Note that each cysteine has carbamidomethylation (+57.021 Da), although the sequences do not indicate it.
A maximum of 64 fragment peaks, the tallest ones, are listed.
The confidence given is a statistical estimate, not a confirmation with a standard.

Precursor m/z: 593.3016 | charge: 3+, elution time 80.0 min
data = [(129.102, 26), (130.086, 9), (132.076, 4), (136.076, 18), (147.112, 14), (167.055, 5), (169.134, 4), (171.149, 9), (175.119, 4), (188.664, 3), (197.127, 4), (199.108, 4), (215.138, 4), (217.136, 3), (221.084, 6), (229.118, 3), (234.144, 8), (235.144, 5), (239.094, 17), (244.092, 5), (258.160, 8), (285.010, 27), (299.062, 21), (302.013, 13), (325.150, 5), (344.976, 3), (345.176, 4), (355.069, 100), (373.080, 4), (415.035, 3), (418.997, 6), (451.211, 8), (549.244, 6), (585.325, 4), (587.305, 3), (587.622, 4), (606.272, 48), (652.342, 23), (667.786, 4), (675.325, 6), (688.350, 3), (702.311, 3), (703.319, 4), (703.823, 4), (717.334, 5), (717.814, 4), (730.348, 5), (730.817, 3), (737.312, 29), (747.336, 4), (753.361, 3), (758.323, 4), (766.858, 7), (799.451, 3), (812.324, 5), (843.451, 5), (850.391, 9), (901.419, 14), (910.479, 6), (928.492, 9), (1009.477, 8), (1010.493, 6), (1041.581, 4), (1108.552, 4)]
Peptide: VVKEELTELMGGEESK
Assignment confidence: very strong, 99%
Modifications: none
Calculated monoisotopic mass: 1776.8815 Da
Precursor error: +0.8 ppm
Intensity explained: 34%
Backbone bonds with an ion: 8 of 15
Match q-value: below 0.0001
Protein's organism: Bacillus atrophaeus
Observed mass: 1776.883 Da
Marked peaks: y6 606.272 | y7 737.312 | y1-H2O 129.102 | y1 147.112 | y1-NH3 130.086 | a2 171.149 | y8 850.391 | b8 928.492 | y2 234.144 | b8-H2O 910.479 | y5 549.244 | int GGE 244.092 | y13-H2O(2+) 717.334 | y13-NH3(2+) 717.814 | b9 1041.581 | b5 585.325 | y3-H2O 345.176 | precursor-NH3(3+) 587.622 | b7 799.451 | precursor-H2O(3+) 587.305

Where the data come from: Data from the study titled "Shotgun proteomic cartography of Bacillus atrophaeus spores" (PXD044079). Sample species: Bacillus atrophaeus ATCC 9372. Sample conditions: strain: ATCC 9372; material: spores; extract: SDS-PAGE single band, trypsin digest. Protease for the digest: trypsin. Instrument: Q Exactive HF.